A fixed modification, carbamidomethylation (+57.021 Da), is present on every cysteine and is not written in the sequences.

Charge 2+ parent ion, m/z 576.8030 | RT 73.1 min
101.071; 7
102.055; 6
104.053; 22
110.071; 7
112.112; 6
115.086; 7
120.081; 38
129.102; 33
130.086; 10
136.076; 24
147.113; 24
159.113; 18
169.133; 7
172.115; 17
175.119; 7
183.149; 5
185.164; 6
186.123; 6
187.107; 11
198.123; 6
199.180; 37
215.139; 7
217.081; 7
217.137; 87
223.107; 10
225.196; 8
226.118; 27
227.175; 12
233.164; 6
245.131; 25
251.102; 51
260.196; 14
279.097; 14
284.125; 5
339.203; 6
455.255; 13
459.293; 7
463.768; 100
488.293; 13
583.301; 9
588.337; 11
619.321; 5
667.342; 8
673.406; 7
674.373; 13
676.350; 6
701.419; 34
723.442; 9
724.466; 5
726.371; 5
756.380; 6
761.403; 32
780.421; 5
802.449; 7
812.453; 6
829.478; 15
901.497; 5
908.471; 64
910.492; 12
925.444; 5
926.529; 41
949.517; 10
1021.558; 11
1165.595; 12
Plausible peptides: {"MLFSGEEVLK": "99%"}
Monoisotopic mass: 1151.5896 Da; Error: +1.6 ppm; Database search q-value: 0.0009; Precursor neutral mass: 1151.591 Da
Ions assigned:
- y1, 147.113
- y2, 260.196
- y6, 674.373
- y7, 761.403
- y8, 908.471
- y9, 1021.558
- b2, 245.131
- y1-H2O, 129.102
- y1-NH3, 130.086
- a2, 217.137
- immonium E, 102.055
- immonium M, 104.053
- immonium F, 120.081
Probably co-isolated: LLPQIEAQLK (2+), giving b2 227.175, y4 459.293, y5 588.337, y6 701.419, y7 829.478, y8 926.529

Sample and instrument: Protease: trypsin. These are HCD spectra acquired on Orbitrap Exploris 480.